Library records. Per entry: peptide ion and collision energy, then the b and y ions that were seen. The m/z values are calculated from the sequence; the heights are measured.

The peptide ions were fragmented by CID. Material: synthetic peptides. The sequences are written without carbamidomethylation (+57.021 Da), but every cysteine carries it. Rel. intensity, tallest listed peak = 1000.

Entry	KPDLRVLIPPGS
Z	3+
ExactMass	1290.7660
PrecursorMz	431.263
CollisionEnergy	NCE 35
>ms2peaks
163.071 4 = y2
171.095 1 = b3^2
226.155 11 = b2
260.124 15 = y3
305.687 6 = b5^2
341.182 119 = b3
355.221 3 = b6^2
357.177 121 = y4
411.763 39 = b7^2
419.761 1000 = y8^2
454.266 8 = b4
468.305 825 = b8^2
470.261 7 = y5
476.303 7 = y9^2
516.832 298 = b9^2
533.816 1 = y10^2
565.358 117 = b10^2
582.343 5 = y11^2
583.345 2 = y6
593.869 307 = b11^2
610.367 1 = b5
822.520 1 = b7
838.515 1 = y8
935.604 2 = b8
1032.656 1 = b9

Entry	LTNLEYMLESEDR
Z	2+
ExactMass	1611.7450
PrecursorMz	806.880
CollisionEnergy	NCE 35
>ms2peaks
290.146 45 = y2
329.182 131 = b3
419.188 187 = y3
440.197 87 = y7^2
442.266 140 = b4
506.221 737 = y4
571.309 259 = b5
586.250 77 = y9^2
635.263 714 = y5
699.814 227 = y11^2
734.372 257 = b6
748.347 594 = y6
750.338 212 = y12^2
865.412 263 = b7
879.388 589 = y7
978.496 228 = b8
1042.451 1000 = y8
1107.539 331 = b9
1171.494 575 = y9
1194.571 147 = b10
1284.578 160 = y10
1323.614 31 = b11
1398.621 133 = y11
1438.641 205 = b12

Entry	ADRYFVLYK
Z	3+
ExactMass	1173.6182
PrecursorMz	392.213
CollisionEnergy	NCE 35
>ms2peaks
147.113 42 = y1
172.090 9 = b3^2
187.071 30 = b2
212.134 124 = y3^2
261.668 252 = y4^2
310.176 239 = y2
327.156 521 = b5^2
335.202 120 = y5^2
343.172 57 = b3
376.690 947 = b6^2
423.260 1000 = y3
433.232 145 = b7^2
494.784 242 = y7^2
506.236 83 = b4
514.764 213 = b8^2
522.329 493 = y4
552.298 127 = y8^2
653.304 297 = b5
669.397 23 = y5
752.373 91 = b6
865.457 5 = b7

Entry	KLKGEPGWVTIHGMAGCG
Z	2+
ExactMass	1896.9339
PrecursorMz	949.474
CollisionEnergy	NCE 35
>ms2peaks
293.091 10 = y3
364.129 39 = y4
370.281 28 = b3
427.303 37 = b4
452.194 26 = y9^2
495.169 46 = y5
498.287 29 = b9^2
552.190 105 = y6
556.345 165 = b5
594.768 34 = y11^2
605.353 21 = b11^2
623.279 35 = y12^2
653.398 71 = b6
689.249 1000 = y7
702.393 89 = b13^2
710.420 84 = b7
736.326 55 = y14^2
764.837 40 = y15^2
767.914 176 = b14^2
802.333 178 = y8
803.432 638 = b15^2
828.885 290 = y16^2
831.943 178 = b16^2
885.427 904 = y17^2
896.499 229 = b8
903.381 494 = y9
911.958 687 = b17^2
995.567 182 = b9
1002.450 147 = y10
1096.615 82 = b10
1188.529 72 = y11
1209.699 286 = b11
1245.550 34 = y12
1342.603 661 = y13
1346.758 239 = b12
1403.779 50 = b13
1471.646 21 = y14
1528.667 154 = y15
1534.820 20 = b14
1605.857 4 = b15
1656.762 7 = y16
1662.878 8 = b16
1769.846 9 = y17

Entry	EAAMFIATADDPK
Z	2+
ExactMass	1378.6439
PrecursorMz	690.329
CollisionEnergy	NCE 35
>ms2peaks
201.087 14 = b2
244.166 275 = y2
272.124 56 = b3
359.174 100 = y7^2
359.193 100 = y3
403.165 86 = b4
474.219 168 = y4
489.251 51 = y9^2
545.257 246 = y5
550.233 134 = b5
590.289 114 = y11^2
625.808 103 = y12^2
646.304 696 = y6
663.317 680 = b6
717.341 1000 = y7
734.354 228 = b7
830.425 708 = y8
835.402 85 = b8
906.439 96 = b9
977.494 557 = y9
1021.466 149 = b10
1108.534 128 = y10
1136.493 183 = b11
1179.571 66 = y11
1233.546 149 = b12
1250.609 61 = y12

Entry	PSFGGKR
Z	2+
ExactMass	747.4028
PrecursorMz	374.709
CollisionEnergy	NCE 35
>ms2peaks
175.119 442 = y1
185.092 275 = b2
209.132 78 = y4^2
282.666 305 = y5^2
303.214 200 = y2
326.182 257 = y6^2
332.160 242 = b3
360.235 379 = y3
389.182 50 = b4
417.257 418 = y4
446.203 14 = b5
564.325 1000 = y5
574.298 163 = b6
651.357 435 = y6

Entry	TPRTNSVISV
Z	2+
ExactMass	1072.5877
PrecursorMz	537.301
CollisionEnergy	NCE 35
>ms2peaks
199.108 2 = b2
205.118 406 = y2
318.202 135 = y3
355.209 14 = b3
378.704 75 = b7^2
417.271 65 = y4
435.246 310 = b8^2
438.251 9 = y8^2
456.257 48 = b4
478.762 452 = b9^2
486.777 10 = y9^2
504.303 10 = y5
570.299 16 = b5
618.346 2 = y6
657.331 44 = b6
719.393 5 = y7
756.400 477 = b7
869.484 1000 = b8
875.495 4 = y8
956.516 31 = b9

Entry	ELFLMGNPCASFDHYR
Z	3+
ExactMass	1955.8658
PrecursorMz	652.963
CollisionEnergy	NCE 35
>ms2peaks
238.124 3 = y3^2
243.134 36 = b2
338.182 13 = y2
369.172 5 = y5^2
390.202 45 = b3
412.688 7 = y6^2
448.206 7 = y7^2
475.241 43 = y3
503.286 55 = b4
528.222 18 = y8^2
576.748 444 = y9^2
590.268 21 = y4
633.770 68 = y10^2
634.327 225 = b5
662.280 688 = y11^2
691.348 13 = b6
727.801 1000 = y12^2
737.337 18 = y5
784.343 296 = y13^2
805.391 11 = b7
810.353 2 = b14^2
824.369 44 = y6
857.877 438 = y14^2
895.406 36 = y7
902.444 4 = b8
914.419 15 = y15^2
1055.436 9 = y8
1062.475 8 = b9
1133.512 2 = b10
1152.489 13 = y9

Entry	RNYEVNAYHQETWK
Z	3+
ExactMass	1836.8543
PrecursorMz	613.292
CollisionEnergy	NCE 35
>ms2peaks
217.611 5 = b3^2
271.151 24 = b2
282.132 9 = b4^2
282.145 9 = y4^2
331.666 35 = b5^2
333.192 125 = y2
346.174 4 = y5^2
388.688 91 = b6^2
414.704 405 = y6^2
424.206 173 = b7^2
434.215 308 = b3
434.240 308 = y3
496.235 294 = y7^2
531.754 182 = y8^2
563.257 808 = b4
563.282 808 = y4
574.268 172 = b9^2
588.775 91 = y9^2
638.297 555 = b10^2
638.309 555 = y10^2
662.326 313 = b5
691.341 557 = y5
702.818 745 = b11^2
702.831 745 = y11^2
753.342 615 = b12^2
776.369 401 = b6
784.362 41 = y12^2
828.400 1000 = y6
841.384 63 = y13^2
846.382 260 = b13^2
847.406 893 = b7
991.463 268 = y7
1010.469 630 = b8
1062.500 79 = y8
1147.528 94 = b9
1176.543 47 = y9
1275.587 12 = b10
1275.612 12 = y10
1404.629 4 = b11
1404.654 4 = y11
1505.677 1 = b12

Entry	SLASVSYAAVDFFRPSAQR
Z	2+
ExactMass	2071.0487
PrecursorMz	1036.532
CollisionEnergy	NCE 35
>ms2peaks
303.178 2 = y2
359.193 5 = b4
374.215 16 = y3
458.261 8 = b5
461.247 18 = y4
545.293 28 = b6
558.299 239 = y5
562.286 15 = y9^2
647.339 35 = y11^2
682.857 36 = y12^2
708.356 18 = b7
714.401 23 = y6
764.389 31 = y13^2
779.393 19 = b8
806.412 13 = b15^2
807.905 43 = y14^2
850.430 29 = b9
857.439 37 = y15^2
861.469 22 = y7
885.446 10 = b17^2
900.955 68 = y16^2
936.474 45 = y17^2
949.476 75 = b18^2
949.499 75 = b10
1008.537 1000 = y8
1064.526 36 = b11
1123.564 52 = y9
1211.594 6 = b12
1222.633 18 = y10
1293.670 27 = y11
1358.663 43 = b13
1364.707 19 = y12
1514.764 151 = b14
1527.770 10 = y13
1614.802 8 = y14
1698.849 9 = b16
1713.871 4 = y15
1769.886 14 = b17
1800.903 2 = y16
1897.944 76 = b18
1985.024 2 = y18